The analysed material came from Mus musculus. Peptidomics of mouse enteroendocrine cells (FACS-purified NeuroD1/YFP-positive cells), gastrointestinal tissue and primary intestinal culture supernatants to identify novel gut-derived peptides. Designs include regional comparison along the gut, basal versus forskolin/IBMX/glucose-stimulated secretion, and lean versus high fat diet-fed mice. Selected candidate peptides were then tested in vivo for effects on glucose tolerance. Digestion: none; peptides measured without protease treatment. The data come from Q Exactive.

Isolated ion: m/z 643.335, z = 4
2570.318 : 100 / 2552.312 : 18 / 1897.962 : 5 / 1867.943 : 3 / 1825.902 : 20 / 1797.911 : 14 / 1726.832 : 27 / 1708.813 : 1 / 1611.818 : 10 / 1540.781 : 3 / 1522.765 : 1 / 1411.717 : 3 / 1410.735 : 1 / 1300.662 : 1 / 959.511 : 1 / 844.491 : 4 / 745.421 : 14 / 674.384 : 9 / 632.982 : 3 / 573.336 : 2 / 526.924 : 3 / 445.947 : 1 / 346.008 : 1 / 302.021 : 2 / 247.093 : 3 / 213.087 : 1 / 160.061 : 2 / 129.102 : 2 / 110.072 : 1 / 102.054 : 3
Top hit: SEERRPSPKESKEADVATVRLGE
How sure: 90%
Mods: none
Theoretical neutral mass: 2569.3096 Da
Share of listed intensity explained: 83%
Backbone bonds with an ion: 7 of 22
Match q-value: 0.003
From protein: Secretogranin-1 (Chgb, P16014)
Organism: Mus musculus
Order not shown by the fragments: S1-K12, V19-E23
Annotation: 102.054 -> imm. E, 573.336 -> y5, 632.982 -> b17+++, 674.384 -> y6, 745.421 -> y7, 844.491 -> y8, 959.511 -> y9, 1411.717 -> b12, 1522.765 -> b13-H2O, 1540.781 -> b13, 1611.818 -> b14, 1708.813 -> b15-H2O, 1726.832 -> b15, 1797.911 -> y17-H2O, 1825.902 -> b16, 2570.318 -> prec